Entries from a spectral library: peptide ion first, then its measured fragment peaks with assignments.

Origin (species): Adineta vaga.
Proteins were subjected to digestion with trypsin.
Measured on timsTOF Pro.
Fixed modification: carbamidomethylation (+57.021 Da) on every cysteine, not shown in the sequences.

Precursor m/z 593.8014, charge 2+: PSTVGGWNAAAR
268.130 (68) [b3-H2O]
286.140 (95) [b3]
339.202 (37)
357.213 (42) [a4]
367.198 (58) [b4-H2O]
385.207 (43) [b4]
388.229 (44) [y4]
414.235 (31)
485.254 (29)
502.275 (62) [y5]
513.314 (39)
529.724 (74)
575.786 (27)
576.244 (48)
576.295 (45)
577.268 (27)
585.257 (54)
585.765 (82)
606.269 (35)
610.370 (365)
661.290 (36)
677.305 (104)
688.354 (111) [y6]
724.382 (63)
738.466 (58)
745.374 (275) [y7]
802.397 (999) [y8]
837.537 (32)
846.359 (43)
847.354 (52)
901.465 (314) [y9]
917.366 (30)
940.476 (34)
952.391 (30)
961.382 (104)
1002.514 (260) [y10]
1058.436 (178)
1059.434 (187)
1072.526 (52) [y11-NH3]
1089.541 (376) [y11]
P(correct): 99%